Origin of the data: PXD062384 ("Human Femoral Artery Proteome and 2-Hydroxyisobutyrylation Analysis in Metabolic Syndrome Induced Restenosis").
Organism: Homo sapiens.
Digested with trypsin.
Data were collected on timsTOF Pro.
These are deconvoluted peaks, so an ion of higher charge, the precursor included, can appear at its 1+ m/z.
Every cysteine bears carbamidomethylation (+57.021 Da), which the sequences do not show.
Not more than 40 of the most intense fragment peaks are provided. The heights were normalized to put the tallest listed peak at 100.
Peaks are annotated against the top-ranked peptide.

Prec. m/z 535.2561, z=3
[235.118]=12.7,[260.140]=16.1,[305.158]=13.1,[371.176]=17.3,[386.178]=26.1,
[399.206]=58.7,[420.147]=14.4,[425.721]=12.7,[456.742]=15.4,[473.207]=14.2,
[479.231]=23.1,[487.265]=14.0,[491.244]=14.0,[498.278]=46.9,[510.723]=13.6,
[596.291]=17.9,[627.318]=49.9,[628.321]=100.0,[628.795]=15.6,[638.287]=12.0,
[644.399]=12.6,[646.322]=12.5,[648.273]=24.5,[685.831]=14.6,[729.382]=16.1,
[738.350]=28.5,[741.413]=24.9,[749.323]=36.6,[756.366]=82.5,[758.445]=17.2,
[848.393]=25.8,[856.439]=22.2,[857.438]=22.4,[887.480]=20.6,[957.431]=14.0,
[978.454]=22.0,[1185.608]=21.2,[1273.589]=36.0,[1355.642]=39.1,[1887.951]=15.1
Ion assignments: 399.206 y3, 498.278 y4, 627.318 y5, 756.366 y6, 1355.642 y11, 386.178 b3, 648.273 b5, 749.323 b6, 848.393 b7, 305.158 y5-H2O²⁺, 738.350 y6-H2O
Peptide candidates:
#1 TFHFN[Deamidated]TVEEVHSR - 0.95
Chemical formula: C71H102N20O23; Intensity explained: 42%; Backbone bonds with an ion: 8 of 12; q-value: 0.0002; Order not fixed by the main ion series: T1-F2, F4-N5, H11-R13